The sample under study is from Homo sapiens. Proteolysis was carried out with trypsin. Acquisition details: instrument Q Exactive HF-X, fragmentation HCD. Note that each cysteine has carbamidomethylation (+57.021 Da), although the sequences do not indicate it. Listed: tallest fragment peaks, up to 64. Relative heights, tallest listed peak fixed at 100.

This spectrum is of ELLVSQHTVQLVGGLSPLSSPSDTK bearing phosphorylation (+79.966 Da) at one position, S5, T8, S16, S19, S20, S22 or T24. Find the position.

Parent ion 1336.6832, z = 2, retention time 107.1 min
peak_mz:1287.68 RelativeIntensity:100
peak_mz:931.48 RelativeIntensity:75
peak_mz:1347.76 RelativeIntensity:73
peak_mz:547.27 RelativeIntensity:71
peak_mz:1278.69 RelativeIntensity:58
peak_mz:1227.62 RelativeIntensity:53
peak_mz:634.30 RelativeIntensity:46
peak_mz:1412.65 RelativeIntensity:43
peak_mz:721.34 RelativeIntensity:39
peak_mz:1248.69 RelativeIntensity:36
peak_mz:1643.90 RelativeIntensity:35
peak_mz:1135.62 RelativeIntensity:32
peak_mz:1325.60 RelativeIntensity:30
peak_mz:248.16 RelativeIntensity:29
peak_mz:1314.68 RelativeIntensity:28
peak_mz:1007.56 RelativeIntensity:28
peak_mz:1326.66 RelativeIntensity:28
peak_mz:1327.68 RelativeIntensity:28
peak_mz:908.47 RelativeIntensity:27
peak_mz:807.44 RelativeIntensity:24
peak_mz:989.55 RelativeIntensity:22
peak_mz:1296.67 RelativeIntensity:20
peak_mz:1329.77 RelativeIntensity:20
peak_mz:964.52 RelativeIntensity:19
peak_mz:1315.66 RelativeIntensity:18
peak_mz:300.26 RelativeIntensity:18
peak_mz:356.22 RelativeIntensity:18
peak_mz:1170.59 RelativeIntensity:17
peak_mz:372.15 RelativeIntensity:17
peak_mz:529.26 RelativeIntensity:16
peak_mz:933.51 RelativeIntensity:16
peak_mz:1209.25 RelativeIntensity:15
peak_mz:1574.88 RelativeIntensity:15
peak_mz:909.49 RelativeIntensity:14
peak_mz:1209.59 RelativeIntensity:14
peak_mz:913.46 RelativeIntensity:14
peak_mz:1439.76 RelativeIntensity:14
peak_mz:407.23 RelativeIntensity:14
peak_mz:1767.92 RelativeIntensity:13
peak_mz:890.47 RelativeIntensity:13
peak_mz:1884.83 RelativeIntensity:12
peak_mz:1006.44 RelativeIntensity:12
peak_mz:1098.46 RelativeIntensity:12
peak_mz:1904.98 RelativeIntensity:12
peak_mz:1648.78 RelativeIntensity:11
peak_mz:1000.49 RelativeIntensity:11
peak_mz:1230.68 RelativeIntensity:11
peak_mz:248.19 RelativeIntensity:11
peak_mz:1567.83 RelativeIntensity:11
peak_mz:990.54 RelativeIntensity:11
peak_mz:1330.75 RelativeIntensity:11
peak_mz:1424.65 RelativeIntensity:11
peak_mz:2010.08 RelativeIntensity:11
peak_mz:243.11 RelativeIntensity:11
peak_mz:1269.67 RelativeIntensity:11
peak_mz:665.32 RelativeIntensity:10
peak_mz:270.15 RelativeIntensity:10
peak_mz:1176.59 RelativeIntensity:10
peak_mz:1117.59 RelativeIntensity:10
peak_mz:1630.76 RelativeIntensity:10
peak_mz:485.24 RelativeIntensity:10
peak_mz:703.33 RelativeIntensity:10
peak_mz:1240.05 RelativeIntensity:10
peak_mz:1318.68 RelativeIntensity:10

The assignment to S16 agrees with y7 at 721.34 and y9 at 931.48, while the assignment to S19 does not. A fit to y6 at 634.30, y7 at 721.34 and y9 at 931.48 is obtained with S16 and not with S20. Localization to S16 is in line with y5 at 547.27, y6 at 634.30 and y9 at 931.48; localization to S22 is not. With the modification at S16, the peptide reads ELLVSQHTVQLVGGLS(ph)PLSSPSDTK.

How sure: 99%
Fragment annotation: y2 at 248.16, b3 at 356.22, y5-18 at 529.26, y5 at 547.27, y6 at 634.30, y7-18 at 703.33, y7 at 721.34, b7 at 807.44, b8-18 at 890.47, b8 at 908.47, y9-18 at 913.46, y9 at 931.48, b9-18 at 989.55, b9-17 at 990.54, y10-98 at 1000.49, b9 at 1007.56, y10 at 1098.46, b10-18 at 1117.59, b10 at 1135.62, y12-98 at 1170.59, y13-98 at 1227.62, b11-18 at 1230.68, b11 at 1248.69, precursor-98^2 at 1287.68, y13 at 1325.60, precursor-18^2 at 1327.68, b12-18 at 1329.77, b12-17 at 1330.75, b12 at 1347.76, y14 at 1424.65, y15-98 at 1439.76, y16-98 at 1567.83, b15 at 1574.88, b16-98 at 1643.90, y16-17 at 1648.78, y18-98 at 1767.92, y19-98 at 1904.98